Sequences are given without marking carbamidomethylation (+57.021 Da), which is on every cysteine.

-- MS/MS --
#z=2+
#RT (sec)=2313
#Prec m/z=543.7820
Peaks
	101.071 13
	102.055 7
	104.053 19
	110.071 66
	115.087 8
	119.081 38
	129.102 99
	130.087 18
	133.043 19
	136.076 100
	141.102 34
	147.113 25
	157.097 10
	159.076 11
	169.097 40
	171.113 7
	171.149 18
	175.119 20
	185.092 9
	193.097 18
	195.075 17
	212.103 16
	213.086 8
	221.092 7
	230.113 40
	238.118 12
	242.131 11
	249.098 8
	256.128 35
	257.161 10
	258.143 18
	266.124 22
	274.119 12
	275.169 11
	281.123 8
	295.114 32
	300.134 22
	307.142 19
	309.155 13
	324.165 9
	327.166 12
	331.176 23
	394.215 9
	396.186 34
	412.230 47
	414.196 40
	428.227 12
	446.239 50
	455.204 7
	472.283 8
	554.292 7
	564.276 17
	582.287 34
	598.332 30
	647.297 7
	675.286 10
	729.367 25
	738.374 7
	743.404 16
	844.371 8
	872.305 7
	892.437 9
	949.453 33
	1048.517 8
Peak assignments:
147.113  y1
446.239  y3
743.404  y6
230.113  b2
738.374  b7
129.102  y1-H2O
130.087  y1-NH3
331.176  y2-H2O
428.227  y3-H2O
212.103  b2-H2O
213.086  b2-NH3
101.071  immonium Q
Best hit: TQNPSLPW[Oxidation]K, about even, 40%
Observed mass: 1085.549 Da

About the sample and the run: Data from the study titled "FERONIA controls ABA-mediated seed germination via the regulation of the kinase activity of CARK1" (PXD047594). Sample origin: Arabidopsis thaliana. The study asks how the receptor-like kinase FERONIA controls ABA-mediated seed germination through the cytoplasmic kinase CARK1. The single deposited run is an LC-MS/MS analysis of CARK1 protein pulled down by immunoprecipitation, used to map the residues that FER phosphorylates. IP pull-down proteins on beads denatured in GdmCl, filter-aided trypsin digestion (10 kDa), C18 stage-tip desalting; nanoLC C18 90 min gradient on Q Exactive HF-X, positive DDA top-20 HCD. The sample: material: immunoprecipitated protein; extract: immunoprecipitation, tryptic digest. The protein sample was treated with trypsin for digestion. The method of fragmentation was HCD.